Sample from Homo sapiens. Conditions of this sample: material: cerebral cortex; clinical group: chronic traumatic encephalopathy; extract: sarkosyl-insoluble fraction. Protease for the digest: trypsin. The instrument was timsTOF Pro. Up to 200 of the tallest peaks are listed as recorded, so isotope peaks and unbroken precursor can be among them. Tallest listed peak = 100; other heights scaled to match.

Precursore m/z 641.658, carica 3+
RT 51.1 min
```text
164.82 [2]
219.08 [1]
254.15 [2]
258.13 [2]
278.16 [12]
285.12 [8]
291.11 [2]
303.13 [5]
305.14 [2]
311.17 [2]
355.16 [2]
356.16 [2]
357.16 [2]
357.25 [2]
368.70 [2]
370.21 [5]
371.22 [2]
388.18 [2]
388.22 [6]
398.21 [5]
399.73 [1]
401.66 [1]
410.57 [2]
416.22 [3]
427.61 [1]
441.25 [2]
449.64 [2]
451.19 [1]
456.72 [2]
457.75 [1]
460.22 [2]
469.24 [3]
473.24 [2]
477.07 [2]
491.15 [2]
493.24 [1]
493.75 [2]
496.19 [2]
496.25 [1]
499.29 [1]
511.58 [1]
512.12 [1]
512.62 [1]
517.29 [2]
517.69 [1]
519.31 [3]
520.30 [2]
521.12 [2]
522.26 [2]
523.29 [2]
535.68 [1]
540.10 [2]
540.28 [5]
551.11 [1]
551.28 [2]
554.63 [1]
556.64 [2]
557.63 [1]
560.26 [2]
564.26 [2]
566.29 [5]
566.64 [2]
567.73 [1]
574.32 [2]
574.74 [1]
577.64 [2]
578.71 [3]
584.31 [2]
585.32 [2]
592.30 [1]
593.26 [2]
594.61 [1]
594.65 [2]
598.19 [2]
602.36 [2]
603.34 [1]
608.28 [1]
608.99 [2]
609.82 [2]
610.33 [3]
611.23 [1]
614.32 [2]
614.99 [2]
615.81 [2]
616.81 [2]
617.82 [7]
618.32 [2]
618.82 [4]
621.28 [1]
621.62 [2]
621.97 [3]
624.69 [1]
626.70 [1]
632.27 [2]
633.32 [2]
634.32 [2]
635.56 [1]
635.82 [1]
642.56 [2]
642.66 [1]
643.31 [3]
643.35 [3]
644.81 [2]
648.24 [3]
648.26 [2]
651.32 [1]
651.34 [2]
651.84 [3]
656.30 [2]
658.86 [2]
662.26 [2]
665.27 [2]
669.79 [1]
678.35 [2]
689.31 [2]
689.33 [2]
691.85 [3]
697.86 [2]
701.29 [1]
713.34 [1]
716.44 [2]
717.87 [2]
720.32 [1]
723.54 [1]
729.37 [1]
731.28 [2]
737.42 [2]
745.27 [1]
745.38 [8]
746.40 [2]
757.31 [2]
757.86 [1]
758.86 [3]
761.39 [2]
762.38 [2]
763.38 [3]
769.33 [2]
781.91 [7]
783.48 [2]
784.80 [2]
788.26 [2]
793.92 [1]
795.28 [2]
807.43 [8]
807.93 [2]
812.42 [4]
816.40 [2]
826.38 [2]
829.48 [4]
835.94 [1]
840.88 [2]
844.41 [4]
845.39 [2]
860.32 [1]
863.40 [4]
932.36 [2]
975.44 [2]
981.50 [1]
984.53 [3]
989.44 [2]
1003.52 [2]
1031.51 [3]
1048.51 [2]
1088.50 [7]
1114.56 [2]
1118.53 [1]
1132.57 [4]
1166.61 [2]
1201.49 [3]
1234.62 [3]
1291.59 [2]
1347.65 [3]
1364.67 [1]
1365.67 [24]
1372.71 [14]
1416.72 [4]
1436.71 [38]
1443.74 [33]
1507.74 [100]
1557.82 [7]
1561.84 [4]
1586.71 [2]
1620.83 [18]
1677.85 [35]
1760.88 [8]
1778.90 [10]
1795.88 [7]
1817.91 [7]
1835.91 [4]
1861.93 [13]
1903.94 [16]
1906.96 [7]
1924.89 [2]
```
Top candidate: SGTGIAAMSVMRPEQIM[+15.9949]K
Estimated probability: 60%
Runners-up: SGTGIAAMSVM[+15.9949]RPEQIMK 40%
Protein: V-type proton ATPase 16 kDa proteolipid subunit c (ATP6V0C, P27449) | Precursor neutral mass: 1921.952 Da
Marked peaks (first sequence): 219.08 [int(MS)], 285.12 [b4-H2O], 303.13 [b4], 355.16 [int(PEQ)], 398.21 [b5-H2O], 416.22 [b5], 469.24 [b6-H2O], 540.28 [b7-H2O], 617.82 [y10 2+], 618.32 [y10 2+ isotope], 689.33 [b8], 745.38 [y13-H2O 2+], 758.86 [b15 2+], 761.39 [y6], 984.53 [y8-CH4SO], 1031.51 [y8-NH3], 1048.51 [y8], 1234.62 [y10], 1347.65 [y11-H2O], 1365.67 [y11], 1372.71 [y12-CH4SO], 1436.71 [y12], 1443.74 [y13-CH4SO], 1507.74 [y13], 1620.83 [y14], 1677.85 [y15], 1760.88 [y16-H2O], 1778.90 [y16], 1817.91 [y17-H2O], 1835.91 [y17]